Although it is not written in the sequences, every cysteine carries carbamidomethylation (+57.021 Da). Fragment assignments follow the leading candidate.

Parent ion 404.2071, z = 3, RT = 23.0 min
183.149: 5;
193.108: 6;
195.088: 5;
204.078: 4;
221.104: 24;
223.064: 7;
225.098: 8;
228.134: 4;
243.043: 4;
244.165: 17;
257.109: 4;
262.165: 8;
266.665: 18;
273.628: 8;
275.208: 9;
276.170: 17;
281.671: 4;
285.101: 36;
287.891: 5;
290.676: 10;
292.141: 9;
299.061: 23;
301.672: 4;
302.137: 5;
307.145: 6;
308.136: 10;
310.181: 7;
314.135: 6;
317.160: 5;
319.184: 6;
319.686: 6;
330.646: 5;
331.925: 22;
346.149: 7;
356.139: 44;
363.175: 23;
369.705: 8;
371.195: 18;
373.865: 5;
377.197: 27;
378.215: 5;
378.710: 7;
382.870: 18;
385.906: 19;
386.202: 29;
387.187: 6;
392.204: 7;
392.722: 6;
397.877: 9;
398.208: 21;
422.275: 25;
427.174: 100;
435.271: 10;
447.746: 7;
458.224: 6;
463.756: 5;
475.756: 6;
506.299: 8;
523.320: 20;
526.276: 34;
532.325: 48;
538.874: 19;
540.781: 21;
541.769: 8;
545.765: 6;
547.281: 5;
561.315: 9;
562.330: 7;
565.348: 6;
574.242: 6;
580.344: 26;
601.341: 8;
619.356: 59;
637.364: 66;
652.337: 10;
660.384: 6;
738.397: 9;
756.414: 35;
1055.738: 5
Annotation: 275.208 y2, 422.275 y3, 523.320 y4, 262.165 y4++, 580.344 y5, 290.676 y5++, 637.364 y6, 319.184 y6++, 392.722 y7++, 463.756 y9++, 285.101 b2, 356.139 b3, 427.174 b4, 574.242 b5, 506.299 y4-NH3, 562.330 y5-H2O, 281.671 y5-H2O++, 619.356 y6-H2O, 310.181 y6-H2O++, 221.104 b2-CH4SO, 292.141 b3-CH4SO, 363.175 b4-CH4SO, 257.109 a2, 382.870 prec-CH4SO+++, 276.170 internal-FK
Ranked matches:
- M(+15.99)HAAFGGTFKK - 99%
Modifications: oxidation on M1; Chemical formula: C55H83N15O14S; Intensity explained: 47%; Bond coverage: 8 of 10; Organism: Homo sapiens; Precursor neutral mass: 1209.599 Da; Order not fixed by the main ion series: M1-H2

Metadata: Source species: Homo sapiens. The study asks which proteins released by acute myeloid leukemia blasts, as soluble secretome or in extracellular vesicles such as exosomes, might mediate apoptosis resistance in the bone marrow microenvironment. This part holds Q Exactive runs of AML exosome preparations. Proteins were subjected to digestion with trypsin. The technique used to fragment the peptides was HCD.